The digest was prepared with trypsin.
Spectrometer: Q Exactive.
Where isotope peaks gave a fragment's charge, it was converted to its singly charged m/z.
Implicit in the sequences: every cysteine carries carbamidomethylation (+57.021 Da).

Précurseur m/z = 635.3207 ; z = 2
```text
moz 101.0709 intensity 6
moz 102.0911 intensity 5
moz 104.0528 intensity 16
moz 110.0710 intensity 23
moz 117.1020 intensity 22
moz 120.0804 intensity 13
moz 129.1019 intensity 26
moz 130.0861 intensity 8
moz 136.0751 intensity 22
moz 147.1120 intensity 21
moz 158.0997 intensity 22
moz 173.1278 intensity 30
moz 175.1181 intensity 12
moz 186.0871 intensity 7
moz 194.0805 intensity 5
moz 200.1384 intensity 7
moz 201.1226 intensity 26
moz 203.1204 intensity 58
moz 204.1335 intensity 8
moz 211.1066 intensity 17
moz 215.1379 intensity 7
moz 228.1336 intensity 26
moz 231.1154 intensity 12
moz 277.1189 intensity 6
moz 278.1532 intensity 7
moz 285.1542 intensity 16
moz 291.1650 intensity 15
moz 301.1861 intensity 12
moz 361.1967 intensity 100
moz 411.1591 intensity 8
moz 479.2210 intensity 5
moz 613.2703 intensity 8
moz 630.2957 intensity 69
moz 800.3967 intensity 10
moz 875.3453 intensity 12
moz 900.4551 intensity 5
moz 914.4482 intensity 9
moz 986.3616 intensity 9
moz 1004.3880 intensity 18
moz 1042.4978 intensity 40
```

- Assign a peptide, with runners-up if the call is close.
  VQGANGIPGDWR
Confidence: 0.99

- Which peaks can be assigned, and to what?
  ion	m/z
Q immonium	101.0709
y1+	175.1181
int. QG	186.0871
a2+	200.1384
b2-NH3+	211.1066
b2+	228.1336
b3+	285.1542
y2+	361.1967
y5-NH3+	613.2703
y5+	630.2957
y7+	800.3967
y8+	914.4482
y10+	1042.4978

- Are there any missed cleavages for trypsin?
  None.

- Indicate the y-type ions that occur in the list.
  y1, y2, y5, y7, y8 and y10.